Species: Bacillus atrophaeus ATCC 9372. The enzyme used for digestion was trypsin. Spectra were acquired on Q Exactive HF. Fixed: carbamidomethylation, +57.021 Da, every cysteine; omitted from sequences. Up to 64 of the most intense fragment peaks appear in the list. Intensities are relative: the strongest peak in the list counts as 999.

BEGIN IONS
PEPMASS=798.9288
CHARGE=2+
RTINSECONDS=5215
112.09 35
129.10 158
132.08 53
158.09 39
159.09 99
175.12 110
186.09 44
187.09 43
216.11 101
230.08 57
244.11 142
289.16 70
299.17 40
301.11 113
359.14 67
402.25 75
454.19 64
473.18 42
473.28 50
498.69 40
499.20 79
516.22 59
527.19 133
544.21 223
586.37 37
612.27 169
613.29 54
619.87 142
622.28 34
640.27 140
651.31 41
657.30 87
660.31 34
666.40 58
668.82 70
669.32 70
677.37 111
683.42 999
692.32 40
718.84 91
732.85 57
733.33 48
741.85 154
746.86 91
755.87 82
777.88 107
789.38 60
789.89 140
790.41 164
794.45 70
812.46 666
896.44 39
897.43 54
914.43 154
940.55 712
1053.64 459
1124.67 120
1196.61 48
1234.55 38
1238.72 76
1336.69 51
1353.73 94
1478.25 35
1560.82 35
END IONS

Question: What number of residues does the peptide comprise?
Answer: It contains 14 residues.

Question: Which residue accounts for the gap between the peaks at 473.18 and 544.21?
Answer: The gap comes to 71.03. The residue that fits is alanine (A), residue mass 71.04.

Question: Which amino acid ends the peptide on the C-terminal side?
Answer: Arginine, symbol R.

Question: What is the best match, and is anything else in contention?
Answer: GWDNALKEPLAINR
Chance of being right: 99%

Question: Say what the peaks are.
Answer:
Imm-R-NH3: 112.09
y1-NH3: 158.09
Imm-W: 159.09
y1: 175.12
internal-NA: 186.09
a2: 216.11
internal-DN: 230.08
b2: 244.11
y2: 289.16
internal-NAL: 299.17
internal-DNA: 301.11
b3: 359.14
y3: 402.25
b4: 473.18
y4: 473.28
a5: 516.22
b5-NH3: 527.19
b5: 544.21
y5: 586.37
y11++: 619.87
b6-NH3: 640.27
b6: 657.30
y6-NH3: 666.40
y12++: 677.37
y6: 683.42
parent-NH3++: 790.41
y7-H2O: 794.45
y7: 812.46
b8-H2O: 896.44
b8: 914.43
y8: 940.55
y9: 1053.64
y10: 1124.67
y11: 1238.72
y12: 1353.73